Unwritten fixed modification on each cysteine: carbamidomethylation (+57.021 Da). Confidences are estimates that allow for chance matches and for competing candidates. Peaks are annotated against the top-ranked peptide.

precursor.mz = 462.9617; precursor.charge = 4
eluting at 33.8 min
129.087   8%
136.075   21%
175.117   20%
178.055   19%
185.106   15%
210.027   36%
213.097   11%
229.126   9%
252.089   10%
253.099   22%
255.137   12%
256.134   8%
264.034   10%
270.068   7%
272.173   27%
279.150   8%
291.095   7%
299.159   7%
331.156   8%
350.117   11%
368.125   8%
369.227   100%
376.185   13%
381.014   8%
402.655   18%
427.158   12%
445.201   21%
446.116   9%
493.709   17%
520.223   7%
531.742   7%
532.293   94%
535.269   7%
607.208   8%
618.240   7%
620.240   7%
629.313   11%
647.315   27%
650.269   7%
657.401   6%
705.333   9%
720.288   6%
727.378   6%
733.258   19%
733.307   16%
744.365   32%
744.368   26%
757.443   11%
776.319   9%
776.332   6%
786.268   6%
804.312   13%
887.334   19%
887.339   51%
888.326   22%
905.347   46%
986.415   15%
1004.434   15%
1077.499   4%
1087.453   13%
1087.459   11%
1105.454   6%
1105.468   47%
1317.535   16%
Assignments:
175.117	y1
272.173	y2
369.227	y3
532.293	y4
647.315	y5
744.368	y6
368.125	b3
733.258	b6
804.312	b7
402.655	b7^2
905.347	b8
1004.434	b9
1105.468	b10
1317.535	b12
629.313	y5-H2O
887.339	b8-H2O
888.326	b8-NH3
986.415	b9-H2O
493.709	b9-H2O^2
1087.453	b10-H2O
650.269	b12-H2O^2
136.075	immonium Y
Peptide: DHDHNNATVTPDYPPR
P(correct): 99%
Theoretical neutral mass: 1847.8187 Da
Error: -0.5 ppm
Share of listed intensity explained: 58%
Measured neutral mass: 1847.818 Da
Residues the ladder does not order: D1-D3, H4-N6

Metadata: Source species: Arabidopsis thaliana. Recorded for this sample: material: leaf lipid droplets. The digestion used trypsin. For these measurements the instrument was TripleTOF 5600.